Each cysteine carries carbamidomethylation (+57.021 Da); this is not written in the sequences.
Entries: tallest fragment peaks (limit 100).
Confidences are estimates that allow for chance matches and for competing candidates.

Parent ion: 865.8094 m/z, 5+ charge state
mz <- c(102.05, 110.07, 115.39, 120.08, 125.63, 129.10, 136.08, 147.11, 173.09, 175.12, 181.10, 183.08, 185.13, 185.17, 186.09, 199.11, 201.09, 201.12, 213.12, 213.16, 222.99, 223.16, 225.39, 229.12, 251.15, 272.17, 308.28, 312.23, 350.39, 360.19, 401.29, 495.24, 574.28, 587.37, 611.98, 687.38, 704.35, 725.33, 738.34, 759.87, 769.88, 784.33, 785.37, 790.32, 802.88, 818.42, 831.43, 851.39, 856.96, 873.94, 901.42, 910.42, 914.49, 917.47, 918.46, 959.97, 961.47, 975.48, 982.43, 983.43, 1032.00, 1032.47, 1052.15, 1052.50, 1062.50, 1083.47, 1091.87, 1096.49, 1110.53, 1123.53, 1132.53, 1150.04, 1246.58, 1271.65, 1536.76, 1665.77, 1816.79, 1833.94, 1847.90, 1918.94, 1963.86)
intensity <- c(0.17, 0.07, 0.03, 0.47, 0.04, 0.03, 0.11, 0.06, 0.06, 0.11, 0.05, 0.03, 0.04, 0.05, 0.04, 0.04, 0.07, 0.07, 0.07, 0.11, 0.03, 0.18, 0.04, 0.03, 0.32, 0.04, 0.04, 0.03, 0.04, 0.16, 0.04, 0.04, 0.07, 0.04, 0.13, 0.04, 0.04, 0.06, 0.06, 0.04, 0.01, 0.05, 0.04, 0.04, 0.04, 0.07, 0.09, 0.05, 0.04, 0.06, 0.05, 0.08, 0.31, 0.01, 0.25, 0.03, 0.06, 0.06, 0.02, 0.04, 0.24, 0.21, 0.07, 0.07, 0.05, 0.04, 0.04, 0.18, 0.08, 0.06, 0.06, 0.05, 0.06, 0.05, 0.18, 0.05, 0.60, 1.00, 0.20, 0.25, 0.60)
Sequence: HLPM[Oxidation]VQEEFPHNPEDFVEANDPTVEEEEAYKAWLLR (90%)
PTMs: oxidation on M4
Chemical formula: C194H282N48O63S
Calculated monoisotopic mass: 4324.0059 Da
Error: +1.1 ppm
Matched intensity: 60%
Bond coverage: 15 of 35
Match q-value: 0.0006
Observed mass: 4324.011 Da
Residues the ladder does not order: H1-L2, P3-M4, V5-N12, P13-E14, V17-E18, N20-D21, P22-T23, E26-A32
Labelled peaks: 175.12 y_1, 401.29 y_3, 587.37 y_4, 704.35 y_11++, 1536.76 y_12, 818.42 y_13++, 1833.94 y_15, 917.47 y_15++, 611.98 y_15+++, 1032.00 y_17++, 251.15 b_2, 495.24 b_4, 738.34 b_12++, 851.39 b_14++, 1816.79 b_15, 1963.86 b_16, 982.43 b_16++, 1096.49 b_18++, 1123.53 y_19-NH3++, 1246.58 y_21-NH3++, 223.16 a_2, 173.09 int. EA-CO, 181.10 int. PT-H2O, 183.08 int. EA-H2O, 186.09 int. AN, 199.11 int. PT, 201.09 int. EA, 201.12 int. TV, 229.12 int. VE, 102.05 immonium E, 110.07 immonium H, 120.08 immonium F, 136.08 immonium Y

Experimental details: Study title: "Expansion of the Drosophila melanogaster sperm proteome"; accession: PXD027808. Sample organism: Drosophila melanogaster. Recorded for this sample: strain: w1118; material: sperm from seminal vesicles; time: 7 days old; medium: cornmeal medium. The digest was prepared with trypsin. MS/MS acquired on Q Exactive.